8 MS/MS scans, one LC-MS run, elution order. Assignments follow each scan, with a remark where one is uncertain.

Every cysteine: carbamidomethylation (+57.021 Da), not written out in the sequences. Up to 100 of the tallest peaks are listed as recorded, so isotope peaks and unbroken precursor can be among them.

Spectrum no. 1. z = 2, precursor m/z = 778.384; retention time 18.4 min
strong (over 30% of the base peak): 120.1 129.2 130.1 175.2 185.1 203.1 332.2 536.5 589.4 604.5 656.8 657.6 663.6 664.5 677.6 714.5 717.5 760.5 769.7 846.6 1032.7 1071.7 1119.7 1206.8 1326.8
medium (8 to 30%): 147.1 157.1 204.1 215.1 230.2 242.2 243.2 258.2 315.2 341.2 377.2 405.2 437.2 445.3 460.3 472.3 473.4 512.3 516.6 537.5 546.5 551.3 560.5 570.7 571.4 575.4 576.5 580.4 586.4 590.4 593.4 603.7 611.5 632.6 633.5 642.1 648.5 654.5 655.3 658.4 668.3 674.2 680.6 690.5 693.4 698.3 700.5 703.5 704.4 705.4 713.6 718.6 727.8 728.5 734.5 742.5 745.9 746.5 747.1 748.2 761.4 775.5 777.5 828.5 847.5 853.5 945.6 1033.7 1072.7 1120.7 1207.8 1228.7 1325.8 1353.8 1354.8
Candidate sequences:
1) TKPSSSNCFTLQGK via the M+1 peak, 0.99
What each peak is:
y1 +K: 147.1
y3 +QG: 332.2
y4 +L: 445.3
y5 +T: 546.5
y6 +F: 693.4
y7 +C: 853.5
y11: 1228.7
y12++ +P: 663.6
b2 +TK: 230.2
y1-H2O: 129.2
y3-NH3: 315.2
b6-NH3 or y10++: 571.4
p-NH3++: 769.7
imm(F): 120.1

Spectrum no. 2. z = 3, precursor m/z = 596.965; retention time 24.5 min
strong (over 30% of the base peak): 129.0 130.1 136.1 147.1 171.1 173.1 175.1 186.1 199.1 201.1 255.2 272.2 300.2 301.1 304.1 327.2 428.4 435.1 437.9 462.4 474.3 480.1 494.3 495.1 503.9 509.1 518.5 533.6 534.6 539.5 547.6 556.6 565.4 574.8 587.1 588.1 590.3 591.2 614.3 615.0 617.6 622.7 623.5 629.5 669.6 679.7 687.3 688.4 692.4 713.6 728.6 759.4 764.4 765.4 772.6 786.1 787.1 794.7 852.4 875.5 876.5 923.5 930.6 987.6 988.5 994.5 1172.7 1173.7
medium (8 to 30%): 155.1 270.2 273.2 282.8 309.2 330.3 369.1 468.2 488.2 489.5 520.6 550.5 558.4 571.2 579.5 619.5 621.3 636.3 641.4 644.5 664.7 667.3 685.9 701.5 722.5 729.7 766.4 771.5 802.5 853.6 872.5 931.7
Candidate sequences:
1) AEETNAGGAGGAADVEKLK via the M+1 peak, 0.99
What each peak is:
y1 +K: 147.1
y7: 802.5
y9 +GA: 930.6
y10 +G: 987.6
y12++ +GA: 558.4
y13 +G: 1172.7
y14++ +A: 622.7
y15++ +N: 679.7
y17++ +ET: 794.7
b2 +AE: 201.1
b15++: 636.3
a2: 173.1
b3 or y10+++: 330.3
y13++ or b14++: 587.1
y9 isotope: 931.7
y10 isotope: 988.5

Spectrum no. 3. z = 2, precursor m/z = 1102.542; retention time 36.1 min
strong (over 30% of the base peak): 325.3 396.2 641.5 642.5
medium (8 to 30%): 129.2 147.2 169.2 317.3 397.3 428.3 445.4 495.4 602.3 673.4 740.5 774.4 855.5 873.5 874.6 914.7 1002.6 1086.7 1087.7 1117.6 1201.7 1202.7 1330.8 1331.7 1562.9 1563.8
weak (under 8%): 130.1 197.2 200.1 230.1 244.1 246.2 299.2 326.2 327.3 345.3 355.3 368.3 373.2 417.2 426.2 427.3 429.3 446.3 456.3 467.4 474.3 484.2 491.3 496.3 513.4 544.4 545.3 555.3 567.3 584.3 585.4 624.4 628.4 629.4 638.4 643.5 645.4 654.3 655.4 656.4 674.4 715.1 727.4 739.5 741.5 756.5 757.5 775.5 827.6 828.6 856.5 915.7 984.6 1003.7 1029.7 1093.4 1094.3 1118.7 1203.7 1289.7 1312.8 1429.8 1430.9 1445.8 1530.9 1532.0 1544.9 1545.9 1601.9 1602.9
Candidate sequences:
1) KDETQATVEN[Deamidated]GDSSVPVQAVK via the M+1 peak, 0.90
What each peak is:
y1 +K: 147.2
y2 +V: 246.2
y3 +A: 317.3
y4 +Q: 445.4
y5 +V: 544.4
y6 +P: 641.5
y7 +V: 740.5
y8 +S: 827.6
y9 +S: 914.7
y10 +D: 1029.7
y11 +G: 1086.7
y12 +N[Deamidated]: 1201.7
y13 +E: 1330.8
y14 +V: 1429.8
y15 +T: 1530.9
y16 +A: 1601.9
b2 +KD: 244.1
b3 +E: 373.2
b4 +T: 474.3
b5 +Q: 602.3
b6 +A: 673.4
b7 +T: 774.4
b8 +V: 873.5
b9 +E: 1002.6
b10 +N[Deamidated]: 1117.6
b12 +GD: 1289.7
b15 +SSV: 1562.9
y1-H2O: 129.2
y4-H2O: 427.3
y4-NH3: 428.3
y6-NH3: 624.4
y13-H2O: 1312.8
b3-H2O: 355.3
b4-H2O: 456.3
b5-H2O: 584.3
b5-NH3: 585.4
b6-H2O: 655.4
b6-NH3: 656.4
b7-H2O: 756.5
b8-H2O: 855.5
b9-H2O: 984.6
a3: 345.3
a6: 645.4
y4-NH3 isotope: 429.3
y6 isotope: 642.5
b6 isotope: 674.4
y7 isotope: 741.5
b7 isotope: 775.5
b8 isotope: 874.6
y9 isotope: 915.7
b9 isotope: 1003.7
y11 isotope: 1087.7
b10 isotope: 1118.7
y12 isotope: 1202.7
y13 isotope: 1331.7
y14 isotope: 1430.9
y15 isotope: 1532.0
b15 isotope: 1563.8
y16 isotope: 1602.9

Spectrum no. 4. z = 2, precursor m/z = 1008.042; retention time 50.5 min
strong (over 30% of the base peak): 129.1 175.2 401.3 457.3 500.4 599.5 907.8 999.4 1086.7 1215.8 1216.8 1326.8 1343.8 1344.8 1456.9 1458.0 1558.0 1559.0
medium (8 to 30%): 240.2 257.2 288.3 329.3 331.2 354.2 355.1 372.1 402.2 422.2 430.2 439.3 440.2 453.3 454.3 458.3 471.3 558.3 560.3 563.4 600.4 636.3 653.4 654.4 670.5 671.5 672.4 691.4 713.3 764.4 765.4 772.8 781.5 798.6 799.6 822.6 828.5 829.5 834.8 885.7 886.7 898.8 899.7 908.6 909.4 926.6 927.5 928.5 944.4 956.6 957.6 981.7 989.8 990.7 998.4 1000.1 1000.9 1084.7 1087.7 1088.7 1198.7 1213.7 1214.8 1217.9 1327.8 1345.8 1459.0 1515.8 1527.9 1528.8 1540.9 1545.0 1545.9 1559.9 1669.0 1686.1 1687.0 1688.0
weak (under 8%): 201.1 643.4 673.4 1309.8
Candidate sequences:
1) AEKQTLQECQQAVVLLR via the M+1 peak, 0.99
What each peak is:
y1 +R: 175.2
y2 +L: 288.3
y3 +L: 401.3
y4 +V: 500.4
y5 +V: 599.5
y6 +A: 670.5
y7 +Q: 798.6
y8 +Q: 926.6
y9 +C: 1086.7
y10 +E: 1215.8
y11 +Q: 1343.8
y12 +L: 1456.9
y13 +T: 1558.0
y14 +Q: 1686.1
y15++ +K: 907.8
b2 +AE: 201.1
b3 +K: 329.3
b4 +Q: 457.3
b5 +T: 558.3
b6 +L: 671.5
b7 +Q: 799.6
y13-NH3: 1540.9
y14-NH3: 1669.0
b4-H2O: 439.3
b7-H2O: 781.5
a6: 643.4
b10-H2O or y10-NH3: 1198.7
b11-H2O or y11-NH3: 1326.8
y3 isotope: 402.2
b4 isotope: 458.3
y5 isotope: 600.4
b6 isotope: 672.4
y8 isotope: 927.5
y9 isotope: 1087.7
y10 isotope: 1216.8
y11 isotope: 1344.8
y12 isotope: 1458.0
y13 isotope: 1559.0
y14 isotope: 1687.0

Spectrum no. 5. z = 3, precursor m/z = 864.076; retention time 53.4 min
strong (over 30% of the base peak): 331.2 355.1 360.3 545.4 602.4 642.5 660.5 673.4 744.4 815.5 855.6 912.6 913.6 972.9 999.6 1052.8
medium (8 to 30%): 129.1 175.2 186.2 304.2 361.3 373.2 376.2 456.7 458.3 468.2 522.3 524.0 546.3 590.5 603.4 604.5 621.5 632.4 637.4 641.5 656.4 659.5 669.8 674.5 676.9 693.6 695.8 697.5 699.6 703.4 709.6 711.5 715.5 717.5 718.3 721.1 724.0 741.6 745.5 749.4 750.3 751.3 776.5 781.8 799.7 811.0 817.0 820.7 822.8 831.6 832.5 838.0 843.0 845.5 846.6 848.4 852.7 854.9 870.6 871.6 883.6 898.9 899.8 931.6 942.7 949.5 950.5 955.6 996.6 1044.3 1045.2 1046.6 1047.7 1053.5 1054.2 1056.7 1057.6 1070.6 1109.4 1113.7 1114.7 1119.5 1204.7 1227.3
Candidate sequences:
1) EDQLCFRPSQSGANSPAAAGVDGVR via the M+1 peak, 0.98
What each peak is:
y1 +R: 175.2
y3 +GV: 331.2
y5 +VD: 545.4
y6 +G: 602.4
y7 +A: 673.4
y8 +A: 744.4
y9 +A: 815.5
y10 +P: 912.6
y11 +S: 999.6
y12 +N: 1113.7
y14++ +GA: 621.5
y20++: 972.9
y21++ +C: 1052.8
b3 +EDQ: 373.2
b7: 949.5
b8 +P: 1046.6
b8++: 524.0
b12++: 703.4
b3-H2O: 355.1
a4: 458.3
y7 isotope: 674.5
y10 isotope: 913.6
y12 isotope: 1114.7

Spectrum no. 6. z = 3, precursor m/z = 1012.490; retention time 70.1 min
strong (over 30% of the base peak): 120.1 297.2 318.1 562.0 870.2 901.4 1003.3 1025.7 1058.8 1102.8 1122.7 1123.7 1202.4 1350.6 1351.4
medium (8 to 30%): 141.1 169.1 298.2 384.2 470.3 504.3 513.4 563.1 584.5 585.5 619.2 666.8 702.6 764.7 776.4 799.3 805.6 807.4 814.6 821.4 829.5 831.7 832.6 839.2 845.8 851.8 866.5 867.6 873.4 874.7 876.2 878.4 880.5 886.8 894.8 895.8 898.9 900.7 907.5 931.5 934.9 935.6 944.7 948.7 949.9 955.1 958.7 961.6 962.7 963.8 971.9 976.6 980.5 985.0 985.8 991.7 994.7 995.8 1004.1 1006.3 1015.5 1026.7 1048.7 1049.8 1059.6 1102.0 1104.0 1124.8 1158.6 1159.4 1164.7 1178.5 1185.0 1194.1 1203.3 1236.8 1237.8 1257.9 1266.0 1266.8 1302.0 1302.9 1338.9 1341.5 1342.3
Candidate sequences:
1) STFPAQSLSFTEGTNETNPPTSRPPGWK via the M+1 peak, 0.80
2) STFPAQSLSFTEGTNETN[Deamidated]PPTSRPPGWK, 0.15
The 1 Da shift has two readings: isotope or deamidation.
What each peak is, assuming the first:
y5: 584.5
y9: 1025.7
y10 +P: 1122.7
y10++: 562.0
y11 +N: 1236.8
y16++: 870.2
y18++ +TE: 985.0
y19++ +F: 1058.8
y20++ +S: 1102.0
y21++ +L: 1158.6
y22++ +S: 1202.4
y24++ +AQ: 1302.0
y25++ +P: 1350.6
b5: 504.3
y4-NH3: 470.3
b3-H2O: 318.1
b9-H2O: 901.4
b8 or y15-H2O++: 832.6
p-H2O+++: 1006.3
imm(F): 120.1
y9 isotope: 1026.7
y10 isotope: 1123.7
y11 isotope: 1237.8

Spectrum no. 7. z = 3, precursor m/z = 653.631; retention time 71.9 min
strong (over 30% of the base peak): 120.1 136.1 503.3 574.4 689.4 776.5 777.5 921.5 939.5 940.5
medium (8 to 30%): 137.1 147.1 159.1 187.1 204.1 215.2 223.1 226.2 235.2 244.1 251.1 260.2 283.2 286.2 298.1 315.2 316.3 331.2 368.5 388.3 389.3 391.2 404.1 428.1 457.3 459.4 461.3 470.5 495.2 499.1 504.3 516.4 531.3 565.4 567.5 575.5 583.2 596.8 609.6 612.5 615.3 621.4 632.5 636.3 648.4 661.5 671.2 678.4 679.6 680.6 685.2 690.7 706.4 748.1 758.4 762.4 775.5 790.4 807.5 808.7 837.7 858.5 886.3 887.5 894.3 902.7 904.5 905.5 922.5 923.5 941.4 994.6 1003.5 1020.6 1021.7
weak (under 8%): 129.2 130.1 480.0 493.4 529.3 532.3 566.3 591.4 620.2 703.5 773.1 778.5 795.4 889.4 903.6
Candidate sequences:
1) WQSEFENVYSDAN[Deamidated]GALK, 0.95
What each peak is:
y1 +K: 147.1
y2 +L: 260.2
y3 +A: 331.2
y4 +G: 388.3
y5 +N[Deamidated]: 503.3
y6 +A: 574.4
y7 +D: 689.4
y8 +S: 776.5
y9 +Y: 939.5
y9++: 470.5
b2 +WQ: 315.2
b4 +SE: 531.3
b5 +F: 678.4
b6 +E: 807.5
b7 +N: 921.5
y1-H2O: 129.2
b2-NH3: 298.1
b8 or y10-H2O: 1020.6
imm(F): 120.1
imm(Y): 136.1
imm(W): 159.1
y5 isotope: 504.3
y6 isotope: 575.5
y8 isotope: 777.5
b7 isotope: 922.5
y9 isotope: 940.5

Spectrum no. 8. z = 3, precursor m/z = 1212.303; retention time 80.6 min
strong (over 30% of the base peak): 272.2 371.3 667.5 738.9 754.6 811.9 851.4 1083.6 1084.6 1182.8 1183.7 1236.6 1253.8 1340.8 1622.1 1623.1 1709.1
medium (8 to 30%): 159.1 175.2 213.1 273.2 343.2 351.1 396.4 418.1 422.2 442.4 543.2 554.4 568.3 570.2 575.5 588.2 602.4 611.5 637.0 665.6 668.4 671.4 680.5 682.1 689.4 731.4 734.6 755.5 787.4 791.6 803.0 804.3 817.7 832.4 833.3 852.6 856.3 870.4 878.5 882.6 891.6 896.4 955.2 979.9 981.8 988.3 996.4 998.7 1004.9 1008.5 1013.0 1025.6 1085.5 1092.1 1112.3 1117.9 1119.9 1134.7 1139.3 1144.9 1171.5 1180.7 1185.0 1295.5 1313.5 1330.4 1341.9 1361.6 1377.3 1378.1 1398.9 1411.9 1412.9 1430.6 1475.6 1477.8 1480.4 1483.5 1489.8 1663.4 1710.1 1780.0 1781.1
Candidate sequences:
1) LVFPVHSAPSVSSSVSSSVASPLASAVSNQSPQAVPR via the M+1 peak, 0.99
What each peak is:
y1 +R: 175.2
y2 +P: 272.2
y3 +V: 371.3
y4 +A: 442.4
y6 +PQ: 667.5
y7 +S: 754.6
y8 +Q: 882.6
y10 +SN: 1083.6
y11 +V: 1182.8
y12 +A: 1253.8
y13 +S: 1340.8
y14 +A: 1411.9
y16 +PL: 1622.1
y16++: 811.9
y17 +S: 1709.1
y18 +A: 1780.0
b8: 851.4
b11 +PSV: 1134.7
b11++: 568.3
b12++ +S: 611.5
b16++: 791.6
b18++ +SS: 878.5
b23++: 1112.3
b31-H2O++: 1475.6
a6: 665.6
y6 isotope: 668.4
y7 isotope: 755.5
b8 isotope: 852.6
y10 isotope: 1084.6
y11 isotope: 1183.7
y13 isotope: 1341.9
y14 isotope: 1412.9
y16 isotope: 1623.1
y17 isotope: 1710.1
y18 isotope: 1781.1

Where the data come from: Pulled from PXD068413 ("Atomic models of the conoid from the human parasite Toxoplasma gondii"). The sample is from Toxoplasma gondii. The sample was digested using trypsin. Instrument = Orbitrap Eclipse. MS2 resolution: low (0.5 m/z tolerance).